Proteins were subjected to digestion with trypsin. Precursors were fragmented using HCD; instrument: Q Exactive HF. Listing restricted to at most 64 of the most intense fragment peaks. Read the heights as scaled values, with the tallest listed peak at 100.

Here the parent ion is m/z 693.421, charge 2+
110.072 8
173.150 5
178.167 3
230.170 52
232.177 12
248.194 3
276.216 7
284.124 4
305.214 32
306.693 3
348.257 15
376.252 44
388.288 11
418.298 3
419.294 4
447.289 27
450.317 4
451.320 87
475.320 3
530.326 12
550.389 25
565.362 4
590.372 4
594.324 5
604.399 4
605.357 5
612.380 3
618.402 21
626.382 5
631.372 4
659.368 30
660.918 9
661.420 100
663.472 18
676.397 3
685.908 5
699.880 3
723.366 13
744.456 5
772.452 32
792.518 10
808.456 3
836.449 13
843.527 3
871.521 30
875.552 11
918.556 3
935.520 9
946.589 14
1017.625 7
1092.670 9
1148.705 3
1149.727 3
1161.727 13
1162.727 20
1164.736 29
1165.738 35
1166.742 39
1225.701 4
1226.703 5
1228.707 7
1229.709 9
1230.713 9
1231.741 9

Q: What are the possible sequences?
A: [TMTpro]-AAM[Oxidation]ELVK[TMTpro] (prob. 99%)

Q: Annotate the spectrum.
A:
305.214,whole tag
348.257,a_1
376.252,b_1
419.294,a_2
447.289,b_2
451.320,y_1
530.326,b_3-CH4SO
550.389,y_2
594.324,b_3
659.368,b_4-CH4SO
661.420,prec-CH4SO(2+)
663.472,y_3
723.366,b_4
772.452,b_5-CH4SO
792.518,y_4
808.456,a_5
836.449,b_5
871.521,b_6-CH4SO
875.552,y_5-CH4SO
935.520,b_6
946.589,y_6-CH4SO

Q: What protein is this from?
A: Large ribosomal subunit protein eL13x (RPL13D, Q9FF90), residues 160 to 166 (other genes whose proteins hold it: 5).

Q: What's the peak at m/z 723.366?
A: m/z: 723.366 | Ion: b_4 | Description: the first 4 residues (AAME), charge 1+